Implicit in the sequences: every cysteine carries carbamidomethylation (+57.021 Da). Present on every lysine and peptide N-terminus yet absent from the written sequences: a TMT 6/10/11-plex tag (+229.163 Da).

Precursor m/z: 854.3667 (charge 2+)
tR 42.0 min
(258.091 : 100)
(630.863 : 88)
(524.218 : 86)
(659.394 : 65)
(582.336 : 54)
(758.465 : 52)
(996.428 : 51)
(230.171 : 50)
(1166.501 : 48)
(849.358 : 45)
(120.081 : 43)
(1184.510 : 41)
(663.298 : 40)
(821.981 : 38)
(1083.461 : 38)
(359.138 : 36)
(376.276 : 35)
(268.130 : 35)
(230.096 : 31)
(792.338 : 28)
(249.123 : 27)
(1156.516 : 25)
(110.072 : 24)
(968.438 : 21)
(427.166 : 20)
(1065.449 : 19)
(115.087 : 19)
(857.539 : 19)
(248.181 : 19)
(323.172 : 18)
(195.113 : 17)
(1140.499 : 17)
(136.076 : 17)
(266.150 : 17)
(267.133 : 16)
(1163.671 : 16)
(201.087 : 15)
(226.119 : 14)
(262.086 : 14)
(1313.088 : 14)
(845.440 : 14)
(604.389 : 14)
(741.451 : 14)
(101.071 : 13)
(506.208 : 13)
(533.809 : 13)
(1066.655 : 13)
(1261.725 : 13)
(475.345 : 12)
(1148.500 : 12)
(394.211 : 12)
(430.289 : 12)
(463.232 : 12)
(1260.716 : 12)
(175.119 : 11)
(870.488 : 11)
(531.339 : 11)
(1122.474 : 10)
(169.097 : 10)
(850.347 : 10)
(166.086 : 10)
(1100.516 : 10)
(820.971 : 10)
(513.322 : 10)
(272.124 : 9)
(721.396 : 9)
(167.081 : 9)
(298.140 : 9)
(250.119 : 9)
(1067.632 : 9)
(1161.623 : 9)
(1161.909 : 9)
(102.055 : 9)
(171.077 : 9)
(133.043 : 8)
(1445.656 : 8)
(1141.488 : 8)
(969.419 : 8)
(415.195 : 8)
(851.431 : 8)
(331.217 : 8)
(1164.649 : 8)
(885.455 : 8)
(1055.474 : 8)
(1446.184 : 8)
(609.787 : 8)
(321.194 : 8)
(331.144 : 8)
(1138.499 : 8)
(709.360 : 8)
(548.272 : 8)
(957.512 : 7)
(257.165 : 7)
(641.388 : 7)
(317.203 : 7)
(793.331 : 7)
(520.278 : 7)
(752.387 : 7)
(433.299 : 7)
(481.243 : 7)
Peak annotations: 102.06 imm E, 120.08 imm F, 133.04 imm C(cam), 166.09 y1, 230.17 intact tag, 249.12 y2-H2O, 267.13 y2, 317.20 b1, 359.14 int TPC, 427.17 y3, 506.21 y4-H2O, 520.28 a3, 524.22 y4, 548.27 b3, 663.30 b4, 792.34 b5, 849.36 b6, 968.44 a7, 996.43 b7, 1055.47 a8, 1065.45 b8-H2O, 1083.46 b8, 1156.52 a9, 1166.50 b9-H2O, 1184.51 b9
Proposed sequence: SCADEGFSTPCTF, 0.99
PTMs: only the fixed ones; Elemental formula: C69[13C]4H107N16[15N]O26S2; Calculated monoisotopic mass: 1706.7119 Da; Mass error: +4.1 ppm; Backbone bonds with an ion: 11 of 12; Protein match: Protein FAM234A (Fam234a, Q5M7W6); Residues: 124-136; Measured neutral mass: 1706.719 Da; Termini: one end was not made by the enzyme; Order taken from the database: C2-A3

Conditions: The sample derives from Rattus norvegicus. Sample conditions: material: adenohypophysis; multiplexed conditions: negative control and GnRH (gonadorelin) treated. Protease for the digest: trypsin. Fragmentation: HCD; instrument: Q Exactive HF.